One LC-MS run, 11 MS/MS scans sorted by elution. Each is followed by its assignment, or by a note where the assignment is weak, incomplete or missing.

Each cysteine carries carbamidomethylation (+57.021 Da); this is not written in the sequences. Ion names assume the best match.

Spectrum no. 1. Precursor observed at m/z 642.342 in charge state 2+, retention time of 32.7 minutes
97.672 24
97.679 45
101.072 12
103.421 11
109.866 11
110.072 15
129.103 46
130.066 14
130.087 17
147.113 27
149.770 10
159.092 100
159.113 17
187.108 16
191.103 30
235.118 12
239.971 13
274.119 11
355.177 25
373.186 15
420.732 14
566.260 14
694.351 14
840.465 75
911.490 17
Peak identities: 147.113 is y1 +K, 840.465 is y7, 420.732 is y7++, 911.490 is y8 +A, 187.108 is b2 +VS, 373.186 is b3 +W, 129.103 is y1-H2O, 130.087 is y1-NH3, 355.177 is b3-H2O, 159.113 is a2, 235.118 is int PH, 274.119 is int SW, 566.260 is int PHTTE, 694.351 is int PHTTEK, 110.072 is Imm-H, 159.092 is Imm-W
Ranked matches:
#1 VSWAPHTTEKK, 90%

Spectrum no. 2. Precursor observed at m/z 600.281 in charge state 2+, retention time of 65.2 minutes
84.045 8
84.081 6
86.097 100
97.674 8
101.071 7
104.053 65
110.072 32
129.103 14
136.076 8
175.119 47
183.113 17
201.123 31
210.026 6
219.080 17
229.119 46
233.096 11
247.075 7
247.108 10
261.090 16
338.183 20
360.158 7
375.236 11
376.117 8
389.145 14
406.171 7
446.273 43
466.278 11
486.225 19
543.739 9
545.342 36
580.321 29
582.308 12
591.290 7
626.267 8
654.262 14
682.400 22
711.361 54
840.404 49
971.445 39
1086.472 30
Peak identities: 175.119 is y1 +R, 338.183 is y2 +Y, 466.278 is y3 +K, 580.321 is y4 +N, 711.361 is y5 +M, 840.404 is y6 +E, 971.445 is y7 +M, 486.225 is y7++, 1086.472 is y8 +D, 543.739 is y8++, 229.119 is b2 +LD, 360.158 is b3 +M, 201.123 is a2, 219.080 is int DM-CO, 233.096 is int ME-CO, 247.075 is int DM, 261.090 is int ME, 376.117 is int DME, 84.045 is Imm-E-H2O, 84.081 is Imm-K-NH3, 86.097 is Imm-L/I, 104.053 is Imm-M, 136.076 is Imm-Y
Ranked matches:
#1 LDMEMNKYR, 50%
#2 IDMEMNKYR, 50%
The sequence fits with Ile and with Leu.

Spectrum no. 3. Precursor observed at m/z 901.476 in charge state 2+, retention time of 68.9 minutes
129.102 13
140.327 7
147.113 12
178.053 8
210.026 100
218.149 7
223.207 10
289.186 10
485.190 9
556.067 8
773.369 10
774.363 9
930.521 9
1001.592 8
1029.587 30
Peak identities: 147.113 is y1 +K, 218.149 is y2 +A, 289.186 is y3 +A, 773.369 is y7, 930.521 is b9, 1029.587 is b10 +V, 129.102 is y1-H2O, 1001.592 is a10, 485.190 is int PEEE
Ranked matches:
#1 VRYVQAGGVVPEEEAAK, 90%

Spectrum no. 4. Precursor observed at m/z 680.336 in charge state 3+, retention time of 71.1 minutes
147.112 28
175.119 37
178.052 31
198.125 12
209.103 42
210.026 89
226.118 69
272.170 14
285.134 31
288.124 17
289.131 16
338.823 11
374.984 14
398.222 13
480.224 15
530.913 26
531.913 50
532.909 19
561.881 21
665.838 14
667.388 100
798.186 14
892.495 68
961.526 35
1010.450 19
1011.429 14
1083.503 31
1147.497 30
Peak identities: 175.119 is y1 +R, 272.170 is y2 +P, 667.388 is y6, 398.222 is y7++ +Q, 892.495 is y8 +P, 1010.450 is b8, 1147.497 is b9 +H, 1083.503 is b9-CH4SO
Ranked matches:
#1 SPYREM(+15.99)VMHPQPNLAPR, 55%
#2 SPYREMVM(+15.99)HPQPNLAPR, 30%
The peaks do not settle the modification site.

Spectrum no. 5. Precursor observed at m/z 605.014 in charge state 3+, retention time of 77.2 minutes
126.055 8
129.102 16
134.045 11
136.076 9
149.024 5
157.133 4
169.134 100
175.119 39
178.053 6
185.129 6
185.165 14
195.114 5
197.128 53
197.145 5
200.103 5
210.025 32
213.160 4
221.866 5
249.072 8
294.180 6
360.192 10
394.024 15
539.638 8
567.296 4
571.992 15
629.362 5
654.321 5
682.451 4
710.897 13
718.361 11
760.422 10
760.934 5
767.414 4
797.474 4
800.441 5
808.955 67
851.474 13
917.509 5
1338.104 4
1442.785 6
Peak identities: 175.119 is y1 +R, 851.474 is y7, 629.362 is y10++ +IHR, 710.897 is y11++ +Y, 760.422 is y12++ +V, 808.955 is y13++ +P, 539.638 is y13+++, 571.992 is y14+++ +P, 197.128 is b2 +VP, 294.180 is b3 +P, 800.441 is y13-NH3++, 169.134 is a2, 185.165 is int VL-CO, 195.114 is int PP, 213.160 is int VL, 360.192 is int PVY, 136.076 is Imm-Y
Ranked matches:
#1 VPPVYIHRPHVLTER, 90%

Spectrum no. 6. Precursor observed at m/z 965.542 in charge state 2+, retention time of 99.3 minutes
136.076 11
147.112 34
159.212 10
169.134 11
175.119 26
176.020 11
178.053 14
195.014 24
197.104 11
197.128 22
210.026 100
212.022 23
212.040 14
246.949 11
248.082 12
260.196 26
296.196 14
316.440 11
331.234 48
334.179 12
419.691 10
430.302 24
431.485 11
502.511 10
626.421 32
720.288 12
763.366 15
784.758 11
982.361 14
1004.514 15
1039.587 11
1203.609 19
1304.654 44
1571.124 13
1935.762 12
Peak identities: 147.112 is y1 +K, 260.196 is y2 +L, 331.234 is y3 +A, 430.302 is y4 +V, 626.421 is y6 +PV, 763.366 is b7, 1004.514 is b9 +LQ, 1203.609 is b11 +AQ, 1304.654 is b12 +T, 197.104 is b2-NH3, 169.134 is int PV-CO, 197.128 is int PV, 296.196 is int PVV, 136.076 is Imm-Y
Ranked matches:
#1 GRYASEVLQAQTPVVALK, 90%

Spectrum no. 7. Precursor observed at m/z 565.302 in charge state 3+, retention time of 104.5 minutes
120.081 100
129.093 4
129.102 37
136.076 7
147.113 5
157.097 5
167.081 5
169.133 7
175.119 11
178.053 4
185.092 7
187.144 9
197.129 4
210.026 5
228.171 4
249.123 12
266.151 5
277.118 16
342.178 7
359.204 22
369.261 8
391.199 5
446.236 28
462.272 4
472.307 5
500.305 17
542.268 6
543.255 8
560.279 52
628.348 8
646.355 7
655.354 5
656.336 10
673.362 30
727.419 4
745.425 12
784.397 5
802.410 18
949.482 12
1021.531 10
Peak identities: 175.119 is y1 +R, 359.204 is y3 +PS, 446.236 is y4 +S, 560.279 is y5 +N, 673.362 is y6 +L, 802.410 is y7 +E, 949.482 is y8 +F, 228.171 is b2 +VK, 462.272 is b4 +SF, 646.355 is b6 +PS, 745.425 is b7 +V, 1021.531 is b9 +FE, 342.178 is y3-NH3, 542.268 is y5-H2O, 543.255 is y5-NH3, 655.354 is y6-H2O, 656.336 is y6-NH3, 784.397 is y7-H2O, 628.348 is b6-H2O, 727.419 is b7-H2O, 157.097 is int PS-CO, 167.081 is int PS-H2O, 185.092 is int PS, 249.123 is int FE-CO, 277.118 is int FE, 120.081 is Imm-F
Ranked matches:
#1 VKSFPSVFELNSPSR, 98%

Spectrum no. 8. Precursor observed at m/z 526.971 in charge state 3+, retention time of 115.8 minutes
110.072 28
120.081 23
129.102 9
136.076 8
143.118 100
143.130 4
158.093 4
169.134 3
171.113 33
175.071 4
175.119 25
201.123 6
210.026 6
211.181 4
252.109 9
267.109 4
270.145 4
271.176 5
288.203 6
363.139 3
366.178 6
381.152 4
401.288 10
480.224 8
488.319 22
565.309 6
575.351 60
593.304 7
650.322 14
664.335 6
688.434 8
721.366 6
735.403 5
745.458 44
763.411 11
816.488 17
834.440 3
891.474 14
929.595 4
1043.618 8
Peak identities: 175.119 is y1 +R, 288.203 is y2 +L, 401.288 is y3 +L, 488.319 is y4 +S, 575.351 is y5 +S, 688.434 is y6 +L, 745.458 is y7 +G, 816.488 is y8 +A, 1043.618 is y10 +NL, 171.113 is b2 +AV, 650.322 is b6, 763.411 is b7 +L, 834.440 is b8 +A, 891.474 is b9 +G, 158.093 is y1-NH3, 271.176 is y2-NH3, 143.118 is a2, 175.071 is int SS, 201.123 is int LS, 252.109 is int HN, 267.109 is int EH, 363.139 is int EHN-H2O, 366.178 is int VEH, 381.152 is int EHN, 480.224 is int VEHN, 110.072 is Imm-H
Ranked matches:
#1 AVVEHNLAGLSSLLR, 99%

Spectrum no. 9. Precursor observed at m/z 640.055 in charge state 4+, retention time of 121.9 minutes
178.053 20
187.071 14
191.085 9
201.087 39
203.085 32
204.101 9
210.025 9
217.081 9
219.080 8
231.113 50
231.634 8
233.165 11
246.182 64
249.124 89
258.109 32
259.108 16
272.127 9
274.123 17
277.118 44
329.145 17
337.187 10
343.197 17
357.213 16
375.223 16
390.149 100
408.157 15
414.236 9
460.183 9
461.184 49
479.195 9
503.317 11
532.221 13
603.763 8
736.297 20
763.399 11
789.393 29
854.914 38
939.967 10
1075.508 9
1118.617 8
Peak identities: 246.182 is y2 +VK, 375.223 is y3 +E, 503.317 is y4 +K, 763.399 is y6 +ME, 1118.617 is y9 +LNK, 789.393 is y13++, 854.914 is y14++ +M, 939.967 is y16++ +GI, 277.118 is b2 +EF, 408.157 is b3 +M, 479.195 is b4 +A, 736.297 is b7 +AEG, 357.213 is y3-H2O, 259.108 is b2-H2O, 390.149 is b3-H2O, 461.184 is b4-H2O, 532.221 is b5-H2O, 249.124 is a2, 187.071 is int EG, 191.085 is int MS-CO, 201.087 is int AE, 203.085 is int MA, 217.081 is int SE, 219.080 is int MS, 258.109 is int AEG, 274.123 is int MAA, 329.145 is int AAEG
Ranked matches:
#1 EFMAAEGIMSEDQLNKMEKEVK, 99%

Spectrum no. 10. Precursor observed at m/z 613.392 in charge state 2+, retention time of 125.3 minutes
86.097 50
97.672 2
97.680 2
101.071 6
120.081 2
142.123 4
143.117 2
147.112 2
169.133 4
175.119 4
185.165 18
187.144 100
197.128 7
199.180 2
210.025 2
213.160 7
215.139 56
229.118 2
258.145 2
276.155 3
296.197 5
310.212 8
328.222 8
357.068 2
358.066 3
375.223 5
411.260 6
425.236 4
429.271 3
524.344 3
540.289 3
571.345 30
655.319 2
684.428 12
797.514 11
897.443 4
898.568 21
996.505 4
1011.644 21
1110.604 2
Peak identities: 147.112 is y1 +K, 276.155 is y2 +E, 375.223 is y3 +V, 571.345 is y5 +PV, 684.428 is y6 +L, 797.514 is y7 +L, 898.568 is y8 +T, 1011.644 is y9 +I, 215.139 is b2 +TI, 328.222 is b3 +I, 429.271 is b4 +T, 258.145 is y2-H2O, 197.128 is b2-H2O, 310.212 is b3-H2O, 411.260 is b4-H2O, 524.344 is b5-H2O, 187.144 is a2, 229.118 is int VE, 296.197 is int PVV, 425.236 is int PVVE, 86.097 is Imm-L/I
Ranked matches:
#1 TIITLLPVVEK, 99%
Apparently also in the isolation window: LVLDGTQLVELDHIDR, charge 3, m/z 612.67; its peaks: 175.119 is y1, 213.160 is b2, 540.289 is y4, 655.319 is y5, 897.443 is y7, 996.505 is y8

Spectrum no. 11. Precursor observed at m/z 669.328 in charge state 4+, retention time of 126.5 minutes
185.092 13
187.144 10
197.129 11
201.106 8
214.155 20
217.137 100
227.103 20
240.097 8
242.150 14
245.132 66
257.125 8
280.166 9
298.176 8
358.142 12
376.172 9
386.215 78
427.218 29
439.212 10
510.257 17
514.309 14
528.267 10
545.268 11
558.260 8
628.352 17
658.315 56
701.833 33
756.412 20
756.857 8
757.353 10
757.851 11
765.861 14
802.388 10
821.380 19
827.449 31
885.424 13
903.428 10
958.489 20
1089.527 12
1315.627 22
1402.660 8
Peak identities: 386.215 is y4, 514.309 is y5 +K, 628.352 is y6 +N, 756.412 is y7 +Q, 827.449 is y8 +A, 958.489 is y9 +M, 1089.527 is y10 +M, 545.268 is y10++, 1315.627 is y12 +PE, 658.315 is y12++, 439.212 is y12+++, 1402.660 is y13 +S, 701.833 is y13++, 765.861 is y14++ +Q, 245.132 is b2 +MI, 376.172 is b3 +M, 802.388 is b7, 903.428 is b8 +T, 756.857 is y14-H2O++, 757.353 is y14-NH3++, 821.380 is y15-NH3++, 885.424 is b8-H2O, 217.137 is a2, 185.092 is int PS, 214.155 is int LQ-CO, 227.103 is int PE, 242.150 is int LQ, 257.125 is int QQ, 280.166 is int PSL-H2O, 298.176 is int PSL, 358.142 is int PEM, 427.218 is int PSLE, 528.267 is int PSLET, 757.851 is y14-NH3++ iso1
Ranked matches:
#1 MIMPSLETLQQSPEMMAQNKPGGR, 99%

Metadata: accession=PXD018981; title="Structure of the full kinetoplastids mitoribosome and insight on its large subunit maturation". The study covers Leishmania tarentolae and Trypanosoma cruzi cruzi. Digestion protease: trypsin. Peptides were fragmented with HCD and the spectra were recorded on Q Exactive.